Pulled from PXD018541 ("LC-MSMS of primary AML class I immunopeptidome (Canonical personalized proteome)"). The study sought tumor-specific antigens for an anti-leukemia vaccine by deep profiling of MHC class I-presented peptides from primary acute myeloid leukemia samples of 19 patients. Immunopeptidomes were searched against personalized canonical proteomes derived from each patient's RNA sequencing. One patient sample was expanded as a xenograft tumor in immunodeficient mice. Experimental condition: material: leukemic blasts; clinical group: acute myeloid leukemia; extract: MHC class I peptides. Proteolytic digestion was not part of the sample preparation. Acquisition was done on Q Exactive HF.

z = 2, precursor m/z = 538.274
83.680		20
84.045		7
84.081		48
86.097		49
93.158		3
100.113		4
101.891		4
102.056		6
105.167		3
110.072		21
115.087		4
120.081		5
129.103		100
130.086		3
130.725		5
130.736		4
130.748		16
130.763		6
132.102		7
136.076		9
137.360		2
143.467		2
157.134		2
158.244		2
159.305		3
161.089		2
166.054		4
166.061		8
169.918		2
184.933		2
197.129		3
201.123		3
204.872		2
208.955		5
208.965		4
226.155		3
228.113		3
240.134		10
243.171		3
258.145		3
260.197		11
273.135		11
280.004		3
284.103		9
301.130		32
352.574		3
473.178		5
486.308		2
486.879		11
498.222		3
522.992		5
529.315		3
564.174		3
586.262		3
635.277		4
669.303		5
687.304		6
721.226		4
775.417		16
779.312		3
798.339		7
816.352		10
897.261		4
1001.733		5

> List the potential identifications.
YHGDLTEKL
Match probability: 0.99
Runners-up: none

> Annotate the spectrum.
imm. E-H2O (84.045) | imm. K-NH3 (84.081) | imm. L/I (86.097) | imm. E (102.056) | imm. H (110.072) | y1+ (132.102) | imm. Y (136.076) | y2-NH3+ (243.171) | y2+ (260.197) | a2+ (273.135) | b2+ (301.130) | b4+ (473.178) | b5+ (586.262) | b6-H2O+ (669.303) | b6+ (687.304) | y7+ (775.417) | b7-H2O+ (798.339) | b7+ (816.352)

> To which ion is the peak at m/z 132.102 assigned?
Peak m/z 132.102 -> y1+: the last residue (L), charge 1+.

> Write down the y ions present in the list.
y1, y2 and y7.

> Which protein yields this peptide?
TBC1 domain family member 9B (TBC1D9B, Q66K14), residues 912 to 920.